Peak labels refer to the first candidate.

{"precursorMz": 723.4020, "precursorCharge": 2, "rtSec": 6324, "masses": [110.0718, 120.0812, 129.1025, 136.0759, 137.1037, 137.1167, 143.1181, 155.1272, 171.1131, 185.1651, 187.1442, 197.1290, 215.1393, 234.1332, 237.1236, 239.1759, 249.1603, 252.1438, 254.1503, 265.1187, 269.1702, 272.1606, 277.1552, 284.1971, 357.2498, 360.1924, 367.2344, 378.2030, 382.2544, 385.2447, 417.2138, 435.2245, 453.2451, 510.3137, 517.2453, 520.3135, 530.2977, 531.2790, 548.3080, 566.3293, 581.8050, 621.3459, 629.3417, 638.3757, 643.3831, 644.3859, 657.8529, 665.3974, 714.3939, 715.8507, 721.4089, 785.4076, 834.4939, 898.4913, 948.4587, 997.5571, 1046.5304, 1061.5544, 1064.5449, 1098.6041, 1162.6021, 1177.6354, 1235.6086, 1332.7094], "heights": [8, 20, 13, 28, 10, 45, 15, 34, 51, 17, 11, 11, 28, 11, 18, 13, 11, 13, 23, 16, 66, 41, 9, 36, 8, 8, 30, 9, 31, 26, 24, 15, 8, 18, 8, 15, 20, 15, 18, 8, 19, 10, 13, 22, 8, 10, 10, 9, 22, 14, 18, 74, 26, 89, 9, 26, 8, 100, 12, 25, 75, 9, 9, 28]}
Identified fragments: y(1) +K(+8) at 155.1272, y(2) +N at 269.1702, y(3) +L at 382.2544, y(4) +Q at 510.3137, y(5) +Q at 638.3757, y(6) +M(ox) at 785.4076, y(7) +L at 898.4913, y(8) +Y at 1061.5544, y(8)(2+) at 531.2790, y(9) +T at 1162.6021, y(9)(2+) at 581.8050, y(11) +GL at 1332.7094, b(2) +IG at 171.1131, b(3) +L at 284.1971, b(4) +T at 385.2447, b(5) +Y at 548.3080, b(9) at 1064.5449, b(10) +L at 1177.6354, y(1)-H2O at 137.1167, y(2)-NH3 at 252.1438, y(5)-NH3 at 621.3459, y(6)-CH4SO at 721.4089, y(7)-CH4SO at 834.4939, y(8)-CH4SO at 997.5571, y(9)-CH4SO at 1098.6041, y(10)-H2O(2+) at 629.3417, y(11)-H2O(2+) at 657.8529, b(4)-H2O at 367.2344, b(5)-H2O at 530.2977, b(6)-H2O at 643.3831, b(9)-H2O at 1046.5304, a(2) at 143.1181, a(4) at 357.2498, a(5) at 520.3135, p-H2O(2+) at 714.3939, LT-CO internal at 187.1442, LT-H2O internal at 197.1290, LT internal at 215.1393, TY-CO internal at 237.1236, YL-CO internal at 249.1603, GLT-H2O internal at 254.1503, TY internal at 265.1187, GLT internal at 272.1606, YL internal at 277.1552, LTY-H2O internal at 360.1924, LTY internal at 378.2030, GLTY internal at 435.2245, LM(ox)QQ internal at 517.2453, imm Y at 136.0759
Proposed sequence: IGLTYLM(ox)QQLNK(+8) - 0.99
Modifications: oxidation on M7 and a heavy SILAC label on K12
Formula: C58[13C]6H108N14[15N]2O19S
Calculated monoisotopic mass: 1444.7839 Da
Explained intensity: 87%
Bonds covered: 11 of 11
From protein: Nuclear autoantigenic sperm protein homolog (Nasp, Q9I7K6)
Residues: 332-343
Organism: Drosophila melanogaster

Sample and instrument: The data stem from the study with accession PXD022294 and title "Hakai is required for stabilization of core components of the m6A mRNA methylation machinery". Sample species: Drosophila melanogaster. Experimental condition: strain: S2R+; material: cells; silac mix: Hakai knockdown (heavy) vs lacZ control knockdown (light), forward. enzyme=trypsin. Fragment spectra were generated by HCD and measured on Q Exactive Plus.